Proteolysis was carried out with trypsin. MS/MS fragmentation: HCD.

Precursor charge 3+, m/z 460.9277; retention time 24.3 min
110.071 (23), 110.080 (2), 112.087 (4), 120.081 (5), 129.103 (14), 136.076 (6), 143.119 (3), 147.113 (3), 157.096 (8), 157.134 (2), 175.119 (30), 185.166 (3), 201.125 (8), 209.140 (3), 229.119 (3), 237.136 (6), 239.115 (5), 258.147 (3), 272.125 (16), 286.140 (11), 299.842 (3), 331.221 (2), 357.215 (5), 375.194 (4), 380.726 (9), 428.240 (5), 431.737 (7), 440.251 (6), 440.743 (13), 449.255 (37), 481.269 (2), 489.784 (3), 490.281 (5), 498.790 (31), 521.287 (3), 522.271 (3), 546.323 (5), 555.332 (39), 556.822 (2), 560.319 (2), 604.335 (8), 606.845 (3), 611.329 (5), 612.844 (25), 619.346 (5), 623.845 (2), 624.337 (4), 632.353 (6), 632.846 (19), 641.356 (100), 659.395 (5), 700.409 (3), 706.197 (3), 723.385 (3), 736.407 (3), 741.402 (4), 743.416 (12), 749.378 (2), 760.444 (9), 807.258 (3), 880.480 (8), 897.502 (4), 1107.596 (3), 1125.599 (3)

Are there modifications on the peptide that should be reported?
Nope.

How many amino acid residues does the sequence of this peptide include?
The peptide is 12 residues long.

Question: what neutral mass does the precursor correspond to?
A neutral mass of 1379.761 Da follows from (m/z − 1.00728) × 3.

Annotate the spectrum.
175.119 y1; 331.221 y2; 659.395 y5; 760.444 y6; 380.726 y6^2; 897.502 y7; 449.255 y7^2; 498.790 y8^2; 555.332 y9^2; 612.844 y10^2; 641.356 y11^2; 157.096 b2; 272.125 b3; 428.240 y3-NH3; 743.416 y6-NH3; 880.480 y7-NH3; 440.251 y7-H2O^2; 440.743 y7-NH3^2; 489.784 y8-H2O^2; 490.281 y8-NH3^2; 546.323 y9-H2O^2; 604.335 y10-NH3^2; 632.353 y11-H2O^2; 632.846 y11-NH3^2; 129.103 a2; 201.125 DI-CO internal; 209.140 VH-CO internal; 229.119 DI internal; 237.136 VH internal; 239.115 HT internal; 286.140 GDI internal; 110.071 immonium H; 112.087 immonium R-NH3

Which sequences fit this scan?
  VGDIVHTLTNRR | 0.99